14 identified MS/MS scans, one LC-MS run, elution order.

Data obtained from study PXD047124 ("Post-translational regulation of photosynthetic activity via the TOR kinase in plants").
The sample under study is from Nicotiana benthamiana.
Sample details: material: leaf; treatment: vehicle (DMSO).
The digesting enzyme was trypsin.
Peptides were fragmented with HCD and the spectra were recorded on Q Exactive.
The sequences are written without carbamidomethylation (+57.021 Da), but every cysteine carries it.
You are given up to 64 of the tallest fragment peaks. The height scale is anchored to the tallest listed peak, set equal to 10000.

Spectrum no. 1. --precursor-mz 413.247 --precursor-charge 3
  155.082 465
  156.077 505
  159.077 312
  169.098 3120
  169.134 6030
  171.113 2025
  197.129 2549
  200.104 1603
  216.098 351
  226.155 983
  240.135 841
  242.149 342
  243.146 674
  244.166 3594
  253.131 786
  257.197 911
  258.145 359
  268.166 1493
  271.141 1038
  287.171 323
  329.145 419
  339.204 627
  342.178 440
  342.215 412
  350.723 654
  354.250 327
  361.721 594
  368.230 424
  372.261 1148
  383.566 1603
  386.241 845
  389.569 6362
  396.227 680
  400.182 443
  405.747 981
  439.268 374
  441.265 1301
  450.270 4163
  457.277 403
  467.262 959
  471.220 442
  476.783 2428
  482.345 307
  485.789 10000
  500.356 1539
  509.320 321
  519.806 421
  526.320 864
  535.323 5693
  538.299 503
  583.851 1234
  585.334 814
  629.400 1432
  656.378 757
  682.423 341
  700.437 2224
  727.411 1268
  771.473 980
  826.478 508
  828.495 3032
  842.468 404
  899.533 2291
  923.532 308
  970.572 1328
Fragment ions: 244.166 -> y2 +PK | 372.261 -> y3 +K | 500.356 -> y4 +K | 629.400 -> y5 +E | 700.437 -> y6 +A | 350.723 -> y6^2+ | 771.473 -> y7 +A | 386.241 -> y7^2+ | 828.495 -> y8 +G | 899.533 -> y9 +A | 450.270 -> y9^2+ | 970.572 -> y10 +A | 485.789 -> y10^2+ | 535.323 -> y11^2+ +V | 583.851 -> y12^2+ +P | 389.569 -> y12^3+ | 169.098 -> b2 +AP | 268.166 -> b3 +V | 339.204 -> b4 +A | 467.262 -> b6 +AG | 538.299 -> b7 +A | 226.155 -> y2-18 | 354.250 -> y3-18 | 482.345 -> y4-18 | 682.423 -> y6-18 | 405.747 -> y8-18^2+ | 441.265 -> y9-18^2+ | 476.783 -> y10-18^2+ | 526.320 -> y11-18^2+ | 439.268 -> a6 | 169.134 -> int PV-28 | 171.113 -> int VA | 197.129 -> int PV | 200.104 -> int AAG | 240.135 -> int EK-18 | 242.149 -> int VAA | 257.197 -> int KK | 258.145 -> int EK | 271.141 -> int AAGA | 329.145 -> int GAAE | 396.227 -> int PVAAG | 457.277 -> int AEKK
Candidate peptides: {"APVAAGAAEKKPK": "99%"}
Formula: C55H96N16O16 | Calculated monoisotopic mass: 1236.7190 Da | Cleavages seen: 11 of 12 | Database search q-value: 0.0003 | Observed mass: 1236.719 Da

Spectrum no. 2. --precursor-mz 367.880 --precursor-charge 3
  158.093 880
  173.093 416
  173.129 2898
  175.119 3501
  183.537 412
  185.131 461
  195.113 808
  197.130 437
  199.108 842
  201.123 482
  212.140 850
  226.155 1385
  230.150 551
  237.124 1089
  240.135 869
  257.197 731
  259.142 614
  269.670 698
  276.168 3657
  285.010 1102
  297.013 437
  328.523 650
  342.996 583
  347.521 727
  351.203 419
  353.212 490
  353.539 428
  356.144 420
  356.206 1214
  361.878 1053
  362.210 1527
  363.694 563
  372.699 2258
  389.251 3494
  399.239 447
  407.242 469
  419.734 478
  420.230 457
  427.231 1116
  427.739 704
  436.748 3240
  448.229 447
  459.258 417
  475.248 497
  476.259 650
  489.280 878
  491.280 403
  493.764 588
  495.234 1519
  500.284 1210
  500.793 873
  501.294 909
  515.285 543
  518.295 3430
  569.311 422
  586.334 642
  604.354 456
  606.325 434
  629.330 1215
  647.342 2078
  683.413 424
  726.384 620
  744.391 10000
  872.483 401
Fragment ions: 175.119 -> y1 +R | 276.168 -> y2 +T | 389.251 -> y3 +I | 518.295 -> y4 +E | 647.342 -> y5 +E | 744.391 -> y6 +P | 372.699 -> y6^2+ | 872.483 -> y7 +K | 436.748 -> y7^2+ | 500.793 -> y8^2+ +K | 230.150 -> b2 +TK | 158.093 -> y1-17 | 259.142 -> y2-17 | 500.284 -> y4-18 | 629.330 -> y5-18 | 726.384 -> y6-18 | 363.694 -> y6-18^2+ | 427.739 -> y7-18^2+ | 212.140 -> b2-18 | 361.878 -> parent-18^3+ | 226.155 -> int KP | 257.197 -> int KK | 356.144 -> int PEE | 501.294 -> y8^2+ isotope
Candidate peptides: {"TKKPEEITR": "99%"}
Formula: C47H84N14O16 | Calculated monoisotopic mass: 1100.6190 Da | Cleavages seen: 8 of 8 | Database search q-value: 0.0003 | Observed mass: 1100.618 Da

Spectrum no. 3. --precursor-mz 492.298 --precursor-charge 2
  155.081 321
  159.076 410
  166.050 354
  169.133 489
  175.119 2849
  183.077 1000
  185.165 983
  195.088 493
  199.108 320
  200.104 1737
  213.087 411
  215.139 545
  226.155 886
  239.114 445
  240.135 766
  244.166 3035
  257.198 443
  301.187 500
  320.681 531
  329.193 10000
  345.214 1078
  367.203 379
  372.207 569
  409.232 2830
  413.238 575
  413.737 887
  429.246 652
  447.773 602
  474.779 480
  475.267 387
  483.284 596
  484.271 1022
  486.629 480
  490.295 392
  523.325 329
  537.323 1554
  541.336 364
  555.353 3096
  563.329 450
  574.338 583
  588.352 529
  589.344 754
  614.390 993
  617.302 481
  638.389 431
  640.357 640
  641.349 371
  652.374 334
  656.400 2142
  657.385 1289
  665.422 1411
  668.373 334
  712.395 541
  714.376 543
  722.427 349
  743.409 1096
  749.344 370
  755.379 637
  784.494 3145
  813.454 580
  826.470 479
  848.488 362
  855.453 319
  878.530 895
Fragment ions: 244.166 -> y2 +PK | 345.214 -> y3 +T | 555.353 -> y5 +PI | 656.400 -> y6 +T | 784.494 -> y7 +K | 200.104 -> b2 +AQ | 429.246 -> b4 +KT | 226.155 -> y2-18 | 638.389 -> y6-18 | 447.773 -> y8-18^2+ | 183.077 -> b2-17 | 722.427 -> b7-18 | 413.238 -> int TPIT
Candidate peptides: {"AQKTPITPK": "99%"}
Formula: C44H78N12O13 | Calculated monoisotopic mass: 982.5811 Da | Cleavages seen: 5 of 8 | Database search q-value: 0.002 | Observed mass: 982.581 Da

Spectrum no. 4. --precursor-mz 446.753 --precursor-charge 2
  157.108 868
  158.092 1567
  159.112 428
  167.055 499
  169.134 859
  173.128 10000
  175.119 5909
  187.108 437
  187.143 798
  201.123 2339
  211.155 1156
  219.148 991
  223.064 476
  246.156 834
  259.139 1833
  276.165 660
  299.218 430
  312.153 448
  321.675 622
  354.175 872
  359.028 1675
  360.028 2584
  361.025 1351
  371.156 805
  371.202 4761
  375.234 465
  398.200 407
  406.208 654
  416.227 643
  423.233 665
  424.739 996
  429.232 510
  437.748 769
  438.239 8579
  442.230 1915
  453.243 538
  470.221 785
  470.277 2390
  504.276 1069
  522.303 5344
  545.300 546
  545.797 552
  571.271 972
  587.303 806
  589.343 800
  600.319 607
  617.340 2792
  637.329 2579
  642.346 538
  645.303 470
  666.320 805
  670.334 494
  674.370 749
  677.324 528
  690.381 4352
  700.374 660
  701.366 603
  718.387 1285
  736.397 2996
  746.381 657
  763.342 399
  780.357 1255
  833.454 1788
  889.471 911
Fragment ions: 175.119 -> y1 +R | 276.165 -> y2 +T | 423.233 -> y3 +F | 522.303 -> y4 +V | 637.329 -> y5 +D | 736.397 -> y6 +V | 371.202 -> b3 +RVD | 617.340 -> b5 +VF | 718.387 -> b6 +T | 157.108 -> y1-18 | 158.092 -> y1-17 | 259.139 -> y2-17 | 406.208 -> y3-17 | 354.175 -> b3-17 | 453.243 -> b4-17 | 700.374 -> b6-18 | 701.366 -> b6-17 | 589.343 -> a5 | 437.748 -> parent-18^2+ | 438.239 -> parent-17^2+
Candidate peptides: {"RVDVFTR": "99%"}
Formula: C39H65N13O11 | Calculated monoisotopic mass: 891.4926 Da | Cleavages seen: 6 of 6 | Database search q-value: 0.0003 | Observed mass: 891.491 Da

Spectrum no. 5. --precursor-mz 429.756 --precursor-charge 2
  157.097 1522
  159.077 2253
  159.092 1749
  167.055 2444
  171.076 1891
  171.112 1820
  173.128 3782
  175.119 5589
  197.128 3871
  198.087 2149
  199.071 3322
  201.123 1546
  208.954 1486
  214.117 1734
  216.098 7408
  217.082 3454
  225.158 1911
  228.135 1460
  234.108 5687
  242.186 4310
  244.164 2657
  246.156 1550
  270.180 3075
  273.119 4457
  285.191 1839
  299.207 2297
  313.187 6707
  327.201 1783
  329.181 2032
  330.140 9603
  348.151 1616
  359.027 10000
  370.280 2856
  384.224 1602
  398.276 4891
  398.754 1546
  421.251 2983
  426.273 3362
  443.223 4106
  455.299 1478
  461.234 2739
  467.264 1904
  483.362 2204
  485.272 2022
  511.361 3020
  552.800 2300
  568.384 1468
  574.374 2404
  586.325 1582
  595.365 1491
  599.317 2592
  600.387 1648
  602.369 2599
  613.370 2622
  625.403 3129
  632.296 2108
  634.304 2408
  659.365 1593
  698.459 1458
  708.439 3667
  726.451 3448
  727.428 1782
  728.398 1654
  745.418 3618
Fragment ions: 234.108 -> y2 +TN | 348.151 -> y4 +GG | 461.234 -> y5 +L | 745.418 -> y8 +KGV | 242.186 -> b2 +LK | 299.207 -> b3 +G | 398.276 -> b4 +V | 511.361 -> b5 +L | 568.384 -> b6 +G | 625.403 -> b7 +G | 726.451 -> b8 +T | 216.098 -> y2-18 | 217.082 -> y2-17 | 273.119 -> y3-18 | 330.140 -> y4-18 | 443.223 -> y5-18 | 599.317 -> y7-18 | 728.398 -> y8-17 | 225.158 -> b2-17 | 708.439 -> b8-18 | 370.280 -> a4 | 483.362 -> a5 | 698.459 -> a8 | 157.097 -> int GV | 159.077 -> int GT | 171.112 -> int LG | 228.135 -> int LGG | 270.180 -> int GVL | 285.191 -> int KGV | 327.201 -> int GVLG | 329.181 -> int LGGT
Candidate peptides: {"LKGVLGGTN": "99%"}
Formula: C37H67N11O12 | Calculated monoisotopic mass: 857.4971 Da | Cleavages seen: 8 of 8 | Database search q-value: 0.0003 | Observed mass: 857.497 Da

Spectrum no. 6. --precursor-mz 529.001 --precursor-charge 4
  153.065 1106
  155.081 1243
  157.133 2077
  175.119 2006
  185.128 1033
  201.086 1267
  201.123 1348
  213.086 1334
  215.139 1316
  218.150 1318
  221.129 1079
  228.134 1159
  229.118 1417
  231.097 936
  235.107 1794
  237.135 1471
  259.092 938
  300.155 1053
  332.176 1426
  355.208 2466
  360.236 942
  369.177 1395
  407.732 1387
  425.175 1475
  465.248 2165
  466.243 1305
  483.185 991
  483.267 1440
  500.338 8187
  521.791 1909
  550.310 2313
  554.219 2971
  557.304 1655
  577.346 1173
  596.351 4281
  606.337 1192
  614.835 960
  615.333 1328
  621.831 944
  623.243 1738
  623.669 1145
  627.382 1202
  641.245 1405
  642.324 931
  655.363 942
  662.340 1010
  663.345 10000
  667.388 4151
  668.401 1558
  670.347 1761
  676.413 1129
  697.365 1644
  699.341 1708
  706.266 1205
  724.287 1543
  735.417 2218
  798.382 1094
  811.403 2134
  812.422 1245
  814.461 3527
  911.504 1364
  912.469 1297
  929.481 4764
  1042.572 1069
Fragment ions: 218.150 -> y2 +AK | 355.208 -> y3 +H | 483.267 -> y4 +Q | 596.351 -> y5 +L | 667.388 -> y6 +A | 814.461 -> y7 +F | 407.732 -> y7^2+ | 929.481 -> y8 +D | 465.248 -> y8^2+ | 1042.572 -> y9 +L | 521.791 -> y9^2+ | 557.304 -> y10^2+ +A | 621.831 -> y11^2+ +E | 425.175 -> b4 | 554.219 -> b5 +E | 641.245 -> b6 +S | 201.123 -> y2-17 | 466.243 -> y4-17 | 912.469 -> y8-17 | 623.243 -> b6-18 | 724.287 -> b7-18 | 300.155 -> int ALD | 483.185 -> int SHEE
Candidate peptides: {"ASHEESTEEALDFALQHAK": "99%"}
Formula: C90H137N25O34 | Calculated monoisotopic mass: 2111.9760 Da | Cleavages seen: 13 of 18 | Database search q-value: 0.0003 | Observed mass: 2111.975 Da

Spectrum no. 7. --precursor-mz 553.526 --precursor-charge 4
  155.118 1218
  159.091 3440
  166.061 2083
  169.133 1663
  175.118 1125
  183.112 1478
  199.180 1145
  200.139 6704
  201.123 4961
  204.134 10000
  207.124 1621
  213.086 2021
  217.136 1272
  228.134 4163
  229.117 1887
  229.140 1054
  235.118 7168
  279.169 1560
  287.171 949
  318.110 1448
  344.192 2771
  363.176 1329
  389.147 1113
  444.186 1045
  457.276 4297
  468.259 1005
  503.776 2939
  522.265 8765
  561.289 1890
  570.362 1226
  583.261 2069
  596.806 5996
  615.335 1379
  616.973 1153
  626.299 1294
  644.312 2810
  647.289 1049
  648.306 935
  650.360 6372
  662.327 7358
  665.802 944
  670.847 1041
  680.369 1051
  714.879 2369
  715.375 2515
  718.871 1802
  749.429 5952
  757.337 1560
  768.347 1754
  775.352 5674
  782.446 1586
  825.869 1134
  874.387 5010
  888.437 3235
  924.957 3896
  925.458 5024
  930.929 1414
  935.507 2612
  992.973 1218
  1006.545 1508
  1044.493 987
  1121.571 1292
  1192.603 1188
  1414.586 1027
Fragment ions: 175.118 -> y1 +R | 522.265 -> y4 +PYS | 650.360 -> y5 +K | 749.429 -> y6 +V | 935.507 -> y7 +W | 468.259 -> y7^2+ | 1006.545 -> y8 +A | 503.776 -> y8^2+ | 1121.571 -> y9 +D | 561.289 -> y9^2+ | 1192.603 -> y10 +A | 596.806 -> y10^2+ | 662.327 -> y11^2+ +M | 718.871 -> y12^2+ +L | 924.957 -> y16^2+ | 616.973 -> y16^3+ | 363.176 -> b4 | 644.312 -> b7 +PPS | 775.352 -> b8 +M | 888.437 -> b9 +L | 626.299 -> b7-18 | 757.337 -> b8-18 | 207.124 -> int PH-28 | 235.118 -> int PH | 318.110 -> int MAD | 389.147 -> int MADA | 444.186 -> int ADAW | 159.091 -> imm W | 925.458 -> y16^2+ isotope
Candidate peptides: {"GAPHPPSMLMADAWVKPYSR": "99%"}
Formula: C100H151N27O26S2 | Calculated monoisotopic mass: 2210.0765 Da | Cleavages seen: 12 of 19 | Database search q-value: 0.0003 | Observed mass: 2210.075 Da

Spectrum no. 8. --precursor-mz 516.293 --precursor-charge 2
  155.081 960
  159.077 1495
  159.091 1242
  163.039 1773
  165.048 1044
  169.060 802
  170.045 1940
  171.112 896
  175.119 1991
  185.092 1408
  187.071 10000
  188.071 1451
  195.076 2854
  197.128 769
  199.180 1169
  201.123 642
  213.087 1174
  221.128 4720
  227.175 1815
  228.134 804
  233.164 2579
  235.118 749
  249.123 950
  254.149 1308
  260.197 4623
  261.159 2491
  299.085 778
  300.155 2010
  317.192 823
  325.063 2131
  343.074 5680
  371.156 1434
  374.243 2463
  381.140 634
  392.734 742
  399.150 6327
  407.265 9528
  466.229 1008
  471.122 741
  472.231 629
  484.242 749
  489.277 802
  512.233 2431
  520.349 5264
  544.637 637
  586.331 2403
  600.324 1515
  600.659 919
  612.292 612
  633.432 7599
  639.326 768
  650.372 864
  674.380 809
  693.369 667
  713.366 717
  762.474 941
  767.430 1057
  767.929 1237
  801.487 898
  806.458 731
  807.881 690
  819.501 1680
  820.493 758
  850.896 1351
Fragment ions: 260.197 -> y2 +LK | 407.265 -> y3 +F | 520.349 -> y4 +I | 633.432 -> y5 +L | 762.474 -> y6 +E | 819.501 -> y7 +G | 213.087 -> b2 +[Gln->pyro-Glu]-QT | 399.150 -> b4 +GE | 512.233 -> b5 +L | 801.487 -> y7-18 | 195.076 -> b2-18 | 381.140 -> b4-18 | 185.092 -> a2 | 371.156 -> a4 | 484.242 -> a5 | 300.155 -> int GEL | 374.243 -> int LIF
Candidate peptides: {"[Gln->pyro-Glu]-QTGELIFLK": "99%"}
Formula: C49H78N10O14 | Calculated monoisotopic mass: 1030.5699 Da | Cleavages seen: 6 of 8 | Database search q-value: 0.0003 | Observed mass: 1030.571 Da

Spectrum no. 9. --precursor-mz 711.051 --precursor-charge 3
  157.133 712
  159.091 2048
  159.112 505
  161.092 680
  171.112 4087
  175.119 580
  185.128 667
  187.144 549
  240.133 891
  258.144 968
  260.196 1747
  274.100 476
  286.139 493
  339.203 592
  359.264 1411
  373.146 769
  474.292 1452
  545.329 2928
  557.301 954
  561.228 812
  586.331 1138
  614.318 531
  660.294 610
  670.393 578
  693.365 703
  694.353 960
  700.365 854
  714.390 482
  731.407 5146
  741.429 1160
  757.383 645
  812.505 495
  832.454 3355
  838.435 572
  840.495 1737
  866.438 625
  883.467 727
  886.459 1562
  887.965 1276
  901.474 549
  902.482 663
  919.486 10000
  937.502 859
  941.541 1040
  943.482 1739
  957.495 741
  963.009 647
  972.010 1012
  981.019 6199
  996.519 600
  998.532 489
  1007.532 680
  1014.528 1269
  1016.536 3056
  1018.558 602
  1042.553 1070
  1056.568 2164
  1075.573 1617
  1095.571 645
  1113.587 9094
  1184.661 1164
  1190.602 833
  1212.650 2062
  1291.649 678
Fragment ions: 260.196 -> y2 +LK | 359.264 -> y3 +V | 474.292 -> y4 +D | 545.329 -> y5 +A | 731.407 -> y6 +W | 832.454 -> y7 +T | 919.486 -> y8 +S | 1018.558 -> y9 +V | 1075.573 -> y10 +G | 1190.602 -> y11 +D | 1291.649 -> y12 +T | 838.435 -> y15^2+ +REV | 887.965 -> y16^2+ +V | 937.502 -> y17^2+ +V | 981.019 -> y18^2+ +S | 1016.536 -> y19^2+ +A | 171.112 -> b2 +VA | 258.144 -> b3 +S | 741.429 -> b7 | 840.495 -> b8 +V | 941.541 -> b9 +T | 1056.568 -> b10 +D | 1113.587 -> b11 +G | 557.301 -> b11^2+ | 1212.650 -> b12 +V | 901.474 -> y8-18 | 972.010 -> y18-18^2+ | 1007.532 -> y19-18^2+ | 240.133 -> b3-18 | 339.203 -> b4-18 | 1095.571 -> b11-18 | 1184.661 -> a12 | 274.100 -> int TDG | 286.139 -> int ADV | 159.091 -> imm W
Candidate peptides: {"VASVVREVTDGVSTWADVLK": "99%"}
Formula: C94H155N25O31 | Calculated monoisotopic mass: 2130.1321 Da | Cleavages seen: 17 of 19 | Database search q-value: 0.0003 | Observed mass: 2130.131 Da

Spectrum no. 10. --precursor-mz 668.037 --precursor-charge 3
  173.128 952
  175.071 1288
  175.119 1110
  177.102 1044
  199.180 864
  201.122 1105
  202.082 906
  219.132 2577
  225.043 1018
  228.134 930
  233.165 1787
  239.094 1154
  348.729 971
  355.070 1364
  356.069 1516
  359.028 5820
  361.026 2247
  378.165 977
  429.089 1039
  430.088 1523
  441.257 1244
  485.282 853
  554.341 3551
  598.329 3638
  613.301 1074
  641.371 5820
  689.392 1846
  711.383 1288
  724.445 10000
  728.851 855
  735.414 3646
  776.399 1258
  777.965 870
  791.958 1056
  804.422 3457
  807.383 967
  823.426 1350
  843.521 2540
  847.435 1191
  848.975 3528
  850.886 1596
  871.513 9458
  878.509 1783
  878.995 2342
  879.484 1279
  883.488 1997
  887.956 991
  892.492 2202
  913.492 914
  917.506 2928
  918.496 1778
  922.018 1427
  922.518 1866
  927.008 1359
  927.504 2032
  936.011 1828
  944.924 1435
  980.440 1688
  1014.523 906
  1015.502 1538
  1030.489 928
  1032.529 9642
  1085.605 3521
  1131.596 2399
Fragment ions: 219.132 -> y2 +SL | 689.392 -> y6 | 804.422 -> y7 +D | 917.506 -> y8 +L | 1032.529 -> y9 +D | 1131.596 -> y10 +V | 441.257 -> b4 | 554.341 -> b5 +L | 724.445 -> b7 +LG | 871.513 -> b8 +F | 1085.605 -> b10 +VD | 735.414 -> b13^2+ +LDR | 791.958 -> b14^2+ +I | 848.975 -> b15^2+ +N | 892.492 -> b16^2+ +S | 936.011 -> b17^2+ +S | 201.122 -> y2-18 | 1014.523 -> y9-18 | 1015.502 -> y9-17 | 883.488 -> b16-18^2+ | 927.008 -> b17-18^2+ | 927.504 -> b17-17^2+ | 843.521 -> a8 | 175.071 -> int SS | 202.082 -> int NS | 228.134 -> int IN
Candidate peptides: {"NRAVLLGFVDLDRINSSL": "90%"}
Formula: C88H148N26O27 | Calculated monoisotopic mass: 2001.1007 Da | Cleavages seen: 13 of 17 | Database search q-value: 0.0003 | Observed mass: 2001.089 Da

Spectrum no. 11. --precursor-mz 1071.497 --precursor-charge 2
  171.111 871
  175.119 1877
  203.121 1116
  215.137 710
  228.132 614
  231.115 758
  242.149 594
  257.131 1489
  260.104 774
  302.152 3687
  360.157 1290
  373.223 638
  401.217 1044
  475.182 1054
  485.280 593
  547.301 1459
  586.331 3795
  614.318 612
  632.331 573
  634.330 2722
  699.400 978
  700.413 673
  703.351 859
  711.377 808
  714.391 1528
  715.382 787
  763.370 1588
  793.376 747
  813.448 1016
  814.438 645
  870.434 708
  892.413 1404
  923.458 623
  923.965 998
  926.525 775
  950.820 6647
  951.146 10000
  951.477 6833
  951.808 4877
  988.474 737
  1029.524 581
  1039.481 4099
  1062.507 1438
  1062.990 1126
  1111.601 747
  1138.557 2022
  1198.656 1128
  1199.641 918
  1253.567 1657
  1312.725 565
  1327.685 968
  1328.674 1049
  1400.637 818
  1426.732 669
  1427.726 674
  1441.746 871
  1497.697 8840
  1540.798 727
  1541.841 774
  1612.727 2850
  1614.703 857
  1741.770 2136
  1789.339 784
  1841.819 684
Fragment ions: 175.119 -> y1 +R | 547.301 -> y4 +PQF | 634.330 -> y5 +S | 763.370 -> y6 +E | 892.413 -> y7 +E | 1039.481 -> y8 +F | 1138.557 -> y9 +V | 1253.567 -> y10 +D | 1400.637 -> y11 +F | 1497.697 -> y12 +P | 1612.727 -> y13 +D | 1741.770 -> y14 +E | 171.111 -> b2 +GI | 302.152 -> b3 +M | 401.217 -> b4 +V | 373.223 -> a4 | 1062.507 -> parent-18^2+ | 1062.990 -> parent-17^2+ | 360.157 -> int MVE | 475.182 -> int MVED
Candidate peptides: {"GIMVEDPFDVFEESPQFR": "99%"}
Formula: C97H140N22O31S | Calculated monoisotopic mass: 2140.9776 Da | Cleavages seen: 14 of 17 | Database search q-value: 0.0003 | Observed mass: 2140.979 Da

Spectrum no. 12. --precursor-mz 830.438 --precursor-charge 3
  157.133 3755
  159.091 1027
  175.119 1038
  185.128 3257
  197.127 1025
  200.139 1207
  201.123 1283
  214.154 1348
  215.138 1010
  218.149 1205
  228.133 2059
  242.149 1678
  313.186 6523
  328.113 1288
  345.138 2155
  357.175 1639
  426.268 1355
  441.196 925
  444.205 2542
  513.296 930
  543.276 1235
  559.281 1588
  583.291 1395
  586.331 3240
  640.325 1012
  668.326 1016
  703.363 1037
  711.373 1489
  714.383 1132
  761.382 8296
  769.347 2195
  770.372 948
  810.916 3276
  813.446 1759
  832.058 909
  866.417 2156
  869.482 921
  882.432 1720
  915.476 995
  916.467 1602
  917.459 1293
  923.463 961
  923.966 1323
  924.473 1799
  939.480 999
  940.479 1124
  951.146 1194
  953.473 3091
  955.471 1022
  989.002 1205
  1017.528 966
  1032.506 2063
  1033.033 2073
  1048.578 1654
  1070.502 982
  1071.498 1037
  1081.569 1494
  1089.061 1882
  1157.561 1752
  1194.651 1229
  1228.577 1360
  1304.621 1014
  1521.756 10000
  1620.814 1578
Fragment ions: 218.149 -> y2 +AK | 583.291 -> y5 +SFM | 769.347 -> y7 +AD | 882.432 -> y8 +L | 953.473 -> y9 +A | 1081.569 -> y10 +K | 1194.651 -> y11 +L | 1521.756 -> y14 +PDD | 761.382 -> y14^2+ | 1620.814 -> y15 +V | 810.916 -> y15^2+ | 924.473 -> y17^2+ +QV | 989.002 -> y18^2+ +E | 1032.506 -> y19^2+ +S | 1089.061 -> y20^2+ +L | 185.128 -> b2 +AL | 313.186 -> b3 +Q | 426.268 -> b4 +L | 513.296 -> b5 +S | 869.482 -> b8 +EQV | 200.139 -> y2-18 | 201.123 -> y2-17 | 915.476 -> y17-18^2+ | 1048.578 -> b10-17 | 157.133 -> a2 | 197.127 -> int VP | 214.154 -> int LQ-28 | 228.133 -> int QV | 242.149 -> int LQ | 328.113 -> int PDD | 345.138 -> int SEQ | 357.175 -> int EQV | 441.196 -> int PDDL | 444.205 -> int SEQV | 640.325 -> int PDDLKA
Candidate peptides: {"ALQLSEQVVPDDLKALADSFMAK": "99%"}
Formula: C110H181N27O36S | Calculated monoisotopic mass: 2488.2883 Da | Cleavages seen: 14 of 22 | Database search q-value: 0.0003 | Observed mass: 2488.292 Da

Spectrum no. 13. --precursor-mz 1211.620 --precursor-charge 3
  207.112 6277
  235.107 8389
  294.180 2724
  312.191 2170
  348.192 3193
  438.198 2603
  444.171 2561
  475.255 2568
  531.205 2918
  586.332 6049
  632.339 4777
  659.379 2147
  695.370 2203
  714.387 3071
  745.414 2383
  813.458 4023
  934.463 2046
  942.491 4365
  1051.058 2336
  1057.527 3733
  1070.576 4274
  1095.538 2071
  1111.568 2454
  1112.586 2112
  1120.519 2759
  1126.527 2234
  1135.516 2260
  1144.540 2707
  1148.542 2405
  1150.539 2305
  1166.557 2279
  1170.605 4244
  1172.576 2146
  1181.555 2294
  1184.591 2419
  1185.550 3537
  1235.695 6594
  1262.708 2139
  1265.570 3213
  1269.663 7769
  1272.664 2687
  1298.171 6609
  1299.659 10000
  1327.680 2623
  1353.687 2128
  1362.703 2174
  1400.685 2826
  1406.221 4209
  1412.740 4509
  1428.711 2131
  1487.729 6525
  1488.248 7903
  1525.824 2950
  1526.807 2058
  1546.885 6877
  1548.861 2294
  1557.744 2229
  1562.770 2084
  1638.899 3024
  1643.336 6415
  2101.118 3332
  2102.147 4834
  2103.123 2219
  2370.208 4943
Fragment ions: 813.458 -> y8 | 942.491 -> y9 +E | 1057.527 -> y10 +D | 1170.605 -> y11 +I | 1299.659 -> y12 +E | 1412.740 -> y13 +I | 1525.824 -> y14 +L | 1638.899 -> y15 +L | 2101.118 -> y19 | 1051.058 -> y19^2+ | 1269.663 -> y24^2+ | 1298.171 -> y25^2+ +G | 1362.703 -> y26^2+ +E | 1406.221 -> y27^2+ +S | 1487.729 -> y28^2+ +Y | 1643.336 -> y31^2+ +PTL | 235.107 -> b2 +AY | 348.192 -> b3 +L | 659.379 -> b6 +PTL | 1095.538 -> b10 | 1353.687 -> y26-18^2+ | 207.112 -> a2 | 294.180 -> int LPT-18 | 312.191 -> int LPT | 438.198 -> int PPGAD | 475.255 -> int YLPT
Candidate peptides: {"AYLPTLYSEGPPGADPEHVLLIEIDEGRNPILGS": "90%"}
Formula: C164H254N40O53 | Calculated monoisotopic mass: 3631.8410 Da | Cleavages seen: 16 of 33 | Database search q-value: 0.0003 | Observed mass: 3631.838 Da

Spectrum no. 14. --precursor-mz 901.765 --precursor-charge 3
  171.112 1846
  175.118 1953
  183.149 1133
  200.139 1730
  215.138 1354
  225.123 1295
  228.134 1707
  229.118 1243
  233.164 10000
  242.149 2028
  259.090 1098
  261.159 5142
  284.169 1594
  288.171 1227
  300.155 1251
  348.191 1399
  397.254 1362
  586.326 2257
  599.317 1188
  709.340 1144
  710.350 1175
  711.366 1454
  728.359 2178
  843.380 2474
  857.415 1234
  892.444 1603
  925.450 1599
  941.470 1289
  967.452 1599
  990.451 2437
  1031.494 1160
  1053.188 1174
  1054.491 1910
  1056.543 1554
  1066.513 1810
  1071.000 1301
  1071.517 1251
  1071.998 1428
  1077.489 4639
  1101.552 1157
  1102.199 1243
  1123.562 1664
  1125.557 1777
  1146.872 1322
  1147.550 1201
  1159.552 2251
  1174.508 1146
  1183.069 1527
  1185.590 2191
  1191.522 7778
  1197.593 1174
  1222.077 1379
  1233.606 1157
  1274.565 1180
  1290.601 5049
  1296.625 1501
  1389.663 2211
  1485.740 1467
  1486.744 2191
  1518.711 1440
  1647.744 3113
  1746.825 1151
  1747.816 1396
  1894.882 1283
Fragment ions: 284.169 -> y2 +HK | 397.254 -> y3 +L | 599.317 -> y5 +SD | 300.155 -> y5^2+ | 728.359 -> y6 +E | 843.380 -> y7 +D | 990.451 -> y8 +F | 1077.489 -> y9 +S | 1191.522 -> y10 +N | 1290.601 -> y11 +V | 1389.663 -> y12 +V | 1518.711 -> y13 +E | 1647.744 -> y14 +E | 1746.825 -> y15 +V | 1222.077 -> y21^2+ | 261.159 -> b2 +LF | 348.191 -> b3 +S | 1056.543 -> b9 | 1185.590 -> b10 +E | 710.350 -> y6-18 | 1174.508 -> y10-17 | 1071.000 -> y18-17^2+ | 1296.625 -> b11-18 | 233.164 -> a2 | 229.118 -> int VE | 259.090 -> int EE | 1747.816 -> y15 isotope
Candidate peptides: {"LFSPTTYFVEEVVNSFDESDLHK": "99%"}
Formula: C124H179N27O41 | Calculated monoisotopic mass: 2702.2752 Da | Cleavages seen: 15 of 22 | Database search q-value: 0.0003 | Observed mass: 2702.273 Da